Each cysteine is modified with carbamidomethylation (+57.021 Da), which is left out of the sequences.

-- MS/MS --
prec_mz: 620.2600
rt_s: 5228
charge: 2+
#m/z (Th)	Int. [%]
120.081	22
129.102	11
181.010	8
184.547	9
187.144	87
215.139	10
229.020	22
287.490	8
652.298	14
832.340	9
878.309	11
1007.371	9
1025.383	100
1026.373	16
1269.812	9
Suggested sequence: LTESDEEM(ox)NR [60%] or anything else [40%]
Measured neutral mass: 1238.505 Da
Fragment ions:
y8: 1025.383
a2: 187.144
b2: 215.139
y8-H2O: 1007.371
y7-CH4SO: 832.340

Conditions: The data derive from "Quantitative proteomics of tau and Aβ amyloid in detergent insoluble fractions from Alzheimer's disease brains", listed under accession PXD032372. Source organism: Homo sapiens. Recorded for this sample: material: frontal cortex; clinical group: Alzheimer's disease. Proteolysis was carried out with trypsin. Fragmentation by HCD; spectra measured on Orbitrap Eclipse.